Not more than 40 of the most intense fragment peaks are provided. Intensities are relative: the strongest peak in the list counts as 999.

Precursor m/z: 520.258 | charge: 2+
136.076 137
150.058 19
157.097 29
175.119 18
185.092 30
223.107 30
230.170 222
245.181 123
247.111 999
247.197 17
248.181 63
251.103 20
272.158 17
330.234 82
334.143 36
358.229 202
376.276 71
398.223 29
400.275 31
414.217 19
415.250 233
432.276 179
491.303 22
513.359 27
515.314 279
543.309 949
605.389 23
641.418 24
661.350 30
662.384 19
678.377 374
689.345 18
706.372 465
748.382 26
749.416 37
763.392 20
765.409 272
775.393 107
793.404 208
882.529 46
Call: [+229.1629]-QGQYSPM
Conf.: 99%
Matched intensity: 85% | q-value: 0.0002 | Protein match: ATP synthase F(1) complex subunit alpha, mitochondrial (Atp5f1a, Q03265) | Location: 473-479 | Protein's organism: Mus musculus | Measured neutral mass: 1038.501 Da | Cleavage: one end was not made by the enzyme | Residues the ladder does not order: none
Fragment assignments:
immonium Y 136.076
y1 150.058
int SP-CO 157.097
int SP 185.092
int YS-CO 223.107
tag ion 230.170
y2 247.111
int YS 251.103
a1 330.234
y3 334.143
b1 358.229
b2-NH3 398.223
b2 415.250
a3 515.314
b3 543.309
a4 678.377
b4-NH3 689.345
b4 706.372
a5 765.409
b5-H2O 775.393
b5 793.404

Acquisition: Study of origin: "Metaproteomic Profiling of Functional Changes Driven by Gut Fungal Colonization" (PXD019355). Sample species: Mus musculus. Gnotobiotic mice were colonized with a bacterial consortium, a fungal consortium, both, or kept germ-free to study how gut fungi change the host proteome. Jejunal tissue was analysed with TMT 6-plex labelling, with several samples mixed in each run. Sample details: material: jejunal tissue. Proteins were proteolysed with trypsin. Precursors were fragmented using HCD; instrument: Orbitrap Fusion Lumos.